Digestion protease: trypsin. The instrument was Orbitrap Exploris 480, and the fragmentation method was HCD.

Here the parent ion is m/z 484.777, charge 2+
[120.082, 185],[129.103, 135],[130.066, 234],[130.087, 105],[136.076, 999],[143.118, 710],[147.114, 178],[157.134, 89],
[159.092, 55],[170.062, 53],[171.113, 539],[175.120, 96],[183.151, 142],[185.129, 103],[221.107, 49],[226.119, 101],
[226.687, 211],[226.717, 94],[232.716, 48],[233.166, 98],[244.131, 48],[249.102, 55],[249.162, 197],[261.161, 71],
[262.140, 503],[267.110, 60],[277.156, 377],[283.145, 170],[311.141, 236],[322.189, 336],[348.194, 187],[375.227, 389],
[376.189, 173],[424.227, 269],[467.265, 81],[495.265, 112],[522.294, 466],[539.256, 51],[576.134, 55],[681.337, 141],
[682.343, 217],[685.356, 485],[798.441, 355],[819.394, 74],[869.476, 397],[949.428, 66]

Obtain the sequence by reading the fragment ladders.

Since the precursor at m/z 484.777 has charge 2+, its neutral mass is 967.539 Da.

y series, reading in from the C-terminus, initial value water plus a proton (19.018):
y1 147.114: +128.096 = K
y2 262.140: +115.026 = D
y3 375.227: +113.087 = L/I
y4 522.294: +147.067 = F
y5 685.356: +163.062 = Y
y6 798.441: +113.085 = L/I
y7 869.476: +71.035 = A
MH+ exceeds the last y ion by 99.07, corresponding to V

The peptide in the match is VALYFIDK, at 967.538 Da by calculation. These steps cannot tell L from I.

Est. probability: 0.99
Identified fragments:
- y1, 147.114
- y2, 262.140
- y3, 375.227
- y4, 522.294
- y5, 685.356
- y6, 798.441
- y7, 869.476
- b2, 171.113
- y1-H2O, 129.103
- y1-NH3, 130.087
- y2-H2O, 244.131
- a2, 143.118
- int AL-CO, 157.134
- int AL, 185.129
- int FI-CO, 233.166
- int LY-CO, 249.162
- int FI, 261.161
- int LY, 277.156
- int YF-CO, 283.145
- int YF, 311.141
- int ALY, 348.194
- int FID, 376.189
- int LYF, 424.227
- int ALYF, 495.265
- int YFID, 539.256
- Imm-F, 120.082
- Imm-Y, 136.076